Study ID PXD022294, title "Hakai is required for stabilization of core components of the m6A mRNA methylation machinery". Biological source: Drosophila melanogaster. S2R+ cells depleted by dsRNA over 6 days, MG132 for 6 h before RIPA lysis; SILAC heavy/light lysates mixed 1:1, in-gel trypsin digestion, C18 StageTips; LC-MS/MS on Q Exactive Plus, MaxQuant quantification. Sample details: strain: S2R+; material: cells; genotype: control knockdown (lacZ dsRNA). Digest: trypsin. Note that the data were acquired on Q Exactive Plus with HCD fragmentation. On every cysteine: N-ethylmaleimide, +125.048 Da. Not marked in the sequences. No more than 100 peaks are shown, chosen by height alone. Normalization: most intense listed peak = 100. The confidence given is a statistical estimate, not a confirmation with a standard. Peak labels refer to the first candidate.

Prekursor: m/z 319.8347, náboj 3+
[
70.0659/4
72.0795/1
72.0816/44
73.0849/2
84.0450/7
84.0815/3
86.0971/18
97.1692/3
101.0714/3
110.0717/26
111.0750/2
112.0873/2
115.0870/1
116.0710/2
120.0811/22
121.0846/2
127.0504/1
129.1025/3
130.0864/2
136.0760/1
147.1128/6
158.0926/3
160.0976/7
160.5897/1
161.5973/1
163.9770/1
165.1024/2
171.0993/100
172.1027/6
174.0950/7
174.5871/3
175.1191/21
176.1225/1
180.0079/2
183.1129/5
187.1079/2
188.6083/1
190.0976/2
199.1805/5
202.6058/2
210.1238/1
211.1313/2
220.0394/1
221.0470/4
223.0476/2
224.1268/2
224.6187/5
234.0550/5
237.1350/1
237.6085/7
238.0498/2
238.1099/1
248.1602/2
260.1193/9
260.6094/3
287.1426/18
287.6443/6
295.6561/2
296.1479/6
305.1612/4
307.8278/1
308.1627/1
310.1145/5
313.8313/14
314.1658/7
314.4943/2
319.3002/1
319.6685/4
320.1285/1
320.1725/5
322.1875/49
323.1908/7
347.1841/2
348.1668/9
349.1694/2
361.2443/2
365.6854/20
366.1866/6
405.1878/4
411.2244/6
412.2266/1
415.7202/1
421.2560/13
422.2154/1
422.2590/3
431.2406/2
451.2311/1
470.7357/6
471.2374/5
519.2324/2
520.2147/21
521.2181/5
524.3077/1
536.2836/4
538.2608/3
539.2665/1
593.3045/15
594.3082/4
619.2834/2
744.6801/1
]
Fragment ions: 72.0816 (imm. V); 73.0849 (imm. V isotope); 84.0450 (imm. Q-NH3); 101.0714 (a1+); 110.0717 (imm. H); 111.0750 (imm. H isotope); 112.0873 (imm. R-NH3); 120.0811 (imm. F); 121.0846 (imm. F isotope); 158.0926 (y1-NH3+); 161.5973 (y2++); 174.0950 (b3-H2O++); 174.5871 (b3-NH3++); 175.1191 (y1+); 176.1225 (y1+ isotope); 202.6058 (b4-H2O++); 210.1238 (b2-H2O+); 211.1313 (y3++); 237.1350 (int. VH); 260.1193 (b5-H2O++); 260.6094 (b5-NH3++); 305.1612 (y2-NH3+); 310.1145 (int. HGD); 313.8313 (p-H2O+++); 314.1658 (p-H2O+++ isotope); 322.1875 (y2+); 323.1908 (y2+ isotope); 347.1841 (b3-H2O+); 348.1668 (b3-NH3+); 349.1694 (b3-NH3+ isotope); 365.6854 (y6++); 366.1866 (y6++ isotope); 405.1878 (b4-NH3+); 421.2560 (y3+); 422.2154 (b4+); 422.2590 (y3+ isotope); 519.2324 (b5-H2O+); 520.2147 (b5-NH3+); 521.2181 (b5-NH3+ isotope); 536.2836 (y4+); 593.3045 (y5+); 594.3082 (y5+ isotope); 619.2834 (b6-NH3+)
Best candidate: QVHGDVFR
ID confidence: near certain
PTMs: none; Chemical formula: C42H64N14O12; Calculated mass: 956.4828 Da; Error: -0.6 ppm; Share of listed intensity explained: 56%; Protein: Transmembrane 9 superfamily member (TM9SF3, Q9VRN1); Location: 279-286; Organism: Drosophila melanogaster; Observed mass: 956.482 Da; Stretches of unproven order: Q1-V2